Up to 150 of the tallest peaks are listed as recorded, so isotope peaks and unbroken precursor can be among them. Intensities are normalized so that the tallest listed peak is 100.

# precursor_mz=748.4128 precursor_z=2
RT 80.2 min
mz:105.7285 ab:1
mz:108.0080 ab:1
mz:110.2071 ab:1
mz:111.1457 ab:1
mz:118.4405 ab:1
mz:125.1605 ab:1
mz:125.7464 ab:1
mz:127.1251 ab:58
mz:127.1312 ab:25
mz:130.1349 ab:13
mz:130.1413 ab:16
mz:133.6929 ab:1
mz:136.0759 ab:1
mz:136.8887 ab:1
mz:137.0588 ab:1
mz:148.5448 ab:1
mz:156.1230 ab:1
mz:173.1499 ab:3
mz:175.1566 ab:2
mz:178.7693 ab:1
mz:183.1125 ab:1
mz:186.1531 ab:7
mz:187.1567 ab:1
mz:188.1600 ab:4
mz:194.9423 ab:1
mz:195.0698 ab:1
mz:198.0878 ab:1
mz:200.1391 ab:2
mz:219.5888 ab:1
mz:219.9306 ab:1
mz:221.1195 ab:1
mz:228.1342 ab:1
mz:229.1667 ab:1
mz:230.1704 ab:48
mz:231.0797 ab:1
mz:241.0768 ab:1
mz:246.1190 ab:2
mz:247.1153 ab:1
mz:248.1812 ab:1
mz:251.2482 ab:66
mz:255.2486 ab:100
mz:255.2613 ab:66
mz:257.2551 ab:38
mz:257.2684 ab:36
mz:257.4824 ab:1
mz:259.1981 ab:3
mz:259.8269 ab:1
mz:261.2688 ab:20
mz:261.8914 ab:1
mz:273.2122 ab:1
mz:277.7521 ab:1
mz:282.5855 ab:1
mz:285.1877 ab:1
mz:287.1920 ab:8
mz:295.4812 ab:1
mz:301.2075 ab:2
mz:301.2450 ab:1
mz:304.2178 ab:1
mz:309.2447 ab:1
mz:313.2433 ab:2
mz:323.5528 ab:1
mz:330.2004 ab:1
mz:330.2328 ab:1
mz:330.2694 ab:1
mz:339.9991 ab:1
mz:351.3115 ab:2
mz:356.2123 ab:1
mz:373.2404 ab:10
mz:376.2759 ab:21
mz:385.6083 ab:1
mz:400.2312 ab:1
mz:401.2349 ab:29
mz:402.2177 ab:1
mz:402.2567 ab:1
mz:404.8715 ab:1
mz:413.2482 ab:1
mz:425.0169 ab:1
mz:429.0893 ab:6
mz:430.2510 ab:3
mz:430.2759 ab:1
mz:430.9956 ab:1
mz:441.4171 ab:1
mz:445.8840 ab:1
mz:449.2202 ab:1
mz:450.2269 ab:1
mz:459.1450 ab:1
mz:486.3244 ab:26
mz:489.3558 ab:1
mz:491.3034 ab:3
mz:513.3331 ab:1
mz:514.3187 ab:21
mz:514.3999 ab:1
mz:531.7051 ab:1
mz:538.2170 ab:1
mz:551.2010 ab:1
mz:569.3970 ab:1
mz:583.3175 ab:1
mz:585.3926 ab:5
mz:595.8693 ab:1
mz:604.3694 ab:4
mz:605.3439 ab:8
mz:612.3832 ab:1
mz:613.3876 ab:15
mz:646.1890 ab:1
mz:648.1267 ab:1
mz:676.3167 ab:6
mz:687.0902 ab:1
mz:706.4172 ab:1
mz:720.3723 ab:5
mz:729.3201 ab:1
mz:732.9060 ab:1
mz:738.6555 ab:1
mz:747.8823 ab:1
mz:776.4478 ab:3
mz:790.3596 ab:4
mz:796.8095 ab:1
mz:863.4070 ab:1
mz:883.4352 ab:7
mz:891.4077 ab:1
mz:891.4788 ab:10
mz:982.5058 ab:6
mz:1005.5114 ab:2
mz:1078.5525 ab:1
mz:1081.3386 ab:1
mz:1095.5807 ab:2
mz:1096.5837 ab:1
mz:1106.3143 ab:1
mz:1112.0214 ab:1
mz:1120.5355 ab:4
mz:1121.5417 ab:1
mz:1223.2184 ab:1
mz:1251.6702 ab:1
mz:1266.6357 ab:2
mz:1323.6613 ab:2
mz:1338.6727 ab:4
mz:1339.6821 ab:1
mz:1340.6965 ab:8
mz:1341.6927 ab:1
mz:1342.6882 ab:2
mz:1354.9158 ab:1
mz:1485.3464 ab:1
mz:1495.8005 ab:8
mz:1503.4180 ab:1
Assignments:
376.2759 y1
491.3034 y2
605.3439 y3
720.3723 y4
883.4352 y5
982.5058 y6
1095.5807 y7
287.1920 b1
401.2349 b2
514.3187 b3
613.3876 b4
776.4478 b5
891.4788 b6
1005.5114 b7
1078.5525 y7-NH3
259.1981 a1
373.2404 a2
486.3244 a3
585.3926 a4
136.0759 immonium Y
230.1704 whole tag
127.1251 reporter
127.1312 reporter
130.1349 reporter
130.1413 reporter
1096.5837 y7 13C
Interpretation: [TMT6plex]-GNIVYDNDK[TMT6plex], probability 99%
Mods: a TMT 6/10/11-plex tag on the N-terminus and a TMT 6/10/11-plex tag on K9
Elemental formula: C60[13C]8H108N14[15N]2O21
Calculated monoisotopic mass: 1494.8084 Da
Bond coverage: 8 of 8
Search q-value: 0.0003
Source protein: Probable imidazolonepropionase (A0A3Q2FY18)
Protein positions: 388-396
Protein's organism: Cyprinodon variegatus
Neutral mass: 1494.811 Da

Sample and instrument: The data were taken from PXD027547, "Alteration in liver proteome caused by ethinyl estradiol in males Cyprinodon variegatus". Biological source: Cyprinodon variegatus. The sample: run type: fraction series; material: liver; sex: male; TMT mix: 5 ethinyl estradiol 100 ng/L pools and 5 solvent control (DMSO) pools; time: 7 days exposure. The proteins had been digested by trypsin. MS/MS acquired on LTQ Orbitrap Elite.